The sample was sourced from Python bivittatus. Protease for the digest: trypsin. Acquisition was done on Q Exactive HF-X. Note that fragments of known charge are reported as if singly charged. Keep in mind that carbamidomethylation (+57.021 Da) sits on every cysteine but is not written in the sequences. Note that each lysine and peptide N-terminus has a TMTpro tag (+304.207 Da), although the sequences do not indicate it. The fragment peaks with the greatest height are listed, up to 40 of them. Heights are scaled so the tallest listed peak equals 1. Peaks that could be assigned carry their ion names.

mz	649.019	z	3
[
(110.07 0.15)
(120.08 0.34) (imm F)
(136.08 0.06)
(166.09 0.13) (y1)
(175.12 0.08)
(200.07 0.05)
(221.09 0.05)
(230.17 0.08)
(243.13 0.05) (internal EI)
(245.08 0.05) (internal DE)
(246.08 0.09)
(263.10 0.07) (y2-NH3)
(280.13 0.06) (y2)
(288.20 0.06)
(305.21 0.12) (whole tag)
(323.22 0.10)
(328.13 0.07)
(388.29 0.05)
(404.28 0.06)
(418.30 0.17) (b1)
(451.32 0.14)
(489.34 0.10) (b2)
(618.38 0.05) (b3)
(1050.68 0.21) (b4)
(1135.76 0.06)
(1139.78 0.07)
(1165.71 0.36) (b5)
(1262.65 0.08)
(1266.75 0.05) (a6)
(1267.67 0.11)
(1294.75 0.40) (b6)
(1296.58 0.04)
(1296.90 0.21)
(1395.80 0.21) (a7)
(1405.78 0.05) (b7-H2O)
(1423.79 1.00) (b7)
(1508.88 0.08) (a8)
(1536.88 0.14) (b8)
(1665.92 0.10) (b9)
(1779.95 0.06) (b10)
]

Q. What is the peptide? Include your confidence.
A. LAEKDEEIENF
Chance of being right: 99%
Other candidates: n/a

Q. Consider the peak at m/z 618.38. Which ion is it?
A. m/z 618.38: b3, the first 3 residues (LAE), charge 1+.

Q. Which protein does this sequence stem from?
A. Myosin heavy chain, cardiac muscle isoform isoform X3 (LOC103050634, A0A9F2QWV4), residues 1666 to 1676.

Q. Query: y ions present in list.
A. y1 and y2.